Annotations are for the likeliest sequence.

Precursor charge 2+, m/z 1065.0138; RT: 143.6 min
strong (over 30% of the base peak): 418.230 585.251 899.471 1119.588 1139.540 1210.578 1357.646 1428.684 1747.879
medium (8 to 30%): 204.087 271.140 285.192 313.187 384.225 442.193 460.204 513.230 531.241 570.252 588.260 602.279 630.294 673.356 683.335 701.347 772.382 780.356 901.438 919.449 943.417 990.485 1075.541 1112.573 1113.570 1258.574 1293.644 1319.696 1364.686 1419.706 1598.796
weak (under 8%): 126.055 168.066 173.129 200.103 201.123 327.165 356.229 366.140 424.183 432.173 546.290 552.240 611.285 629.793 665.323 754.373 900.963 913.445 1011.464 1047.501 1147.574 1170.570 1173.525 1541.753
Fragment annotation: y4 (418.230), y6 +GA (546.290), y8 +SM(ox) (780.356), y9 +Y (943.417), y11 +PV (1139.540), y12 +A (1210.578), y13 +F (1357.646), y14 +A (1428.684), y15 +I (1541.753), y16 +G (1598.796), b5 (460.204), b6 +A (531.241), b7 +G (588.260), b8 +I (701.347), b9 +A (772.382), b10 +F (919.449), b11 +A (990.485), y11-CH4SO (1075.541), y13-CH4SO (1293.644), y14-CH4SO (1364.686), b4-H2O (327.165), b5-H2O (442.193), b6-H2O (513.230), b7-H2O (570.252), b8-H2O (683.335), b9-H2O (754.373), b10-H2O (901.438), a8 (673.356), int AGIA (313.187)
Top hit: VGSTDAGIAFAPVYSM(ox)GAPSSK, high
Calculated monoisotopic mass: 2128.0147 Da
Explained intensity: 56%
Cleavages seen: 11 of 21
Source protein: Probable JmjC domain-containing histone demethylation protein 2C (JMJD1C, Q15652)
Protein positions: 2079-2100
Taxon: Homo sapiens
Precursor neutral mass: 2128.013 Da

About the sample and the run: Species: Homo sapiens. Experimental condition: material: cells; strain: 143B.TK- and its rho0 derivative (mixed); method: SILAC labelling, Q Exactive; silac mix: rho0 cells versus parental 143B.TK- cells. Enzymatic digestion was performed using trypsin. The peptide ions were fragmented by HCD.